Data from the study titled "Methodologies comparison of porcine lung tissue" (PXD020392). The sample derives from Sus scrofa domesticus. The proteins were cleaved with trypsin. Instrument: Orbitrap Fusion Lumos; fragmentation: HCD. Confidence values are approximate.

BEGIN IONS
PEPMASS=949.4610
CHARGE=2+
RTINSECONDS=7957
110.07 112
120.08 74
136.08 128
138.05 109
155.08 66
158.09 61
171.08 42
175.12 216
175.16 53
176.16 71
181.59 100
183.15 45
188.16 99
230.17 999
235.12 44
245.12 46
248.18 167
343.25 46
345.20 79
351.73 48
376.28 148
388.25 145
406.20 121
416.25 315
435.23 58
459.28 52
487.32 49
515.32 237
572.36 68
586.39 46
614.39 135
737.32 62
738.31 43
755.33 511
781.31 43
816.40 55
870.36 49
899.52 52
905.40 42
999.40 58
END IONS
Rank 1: (+229.16)-WVVIGDEN(+0.98)YGEGSSR - 0.99
Formula: C80[13C]4H125N20[15N]O29
Calculated monoisotopic mass: 1896.9057 Da
Precursor mass error: +0.9 ppm
Matched intensity: 67%
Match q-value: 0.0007
Observed mass: 1896.907 Da
Order not fixed by the main ion series: I4-D6, Y9-E11, G12-S14
Peaks accounted for:
imm(Y) 136.08
y1-17 158.09
y1 175.12
whole tag 230.17
y2-17 245.12
a1 388.25
y4 406.20
b1 416.25
a2 487.32
b2 515.32
a3 586.39
b3 614.39
y7-18 737.32
y7-17 738.31
y7 755.33
y8 870.36
b6 899.52
y9 999.40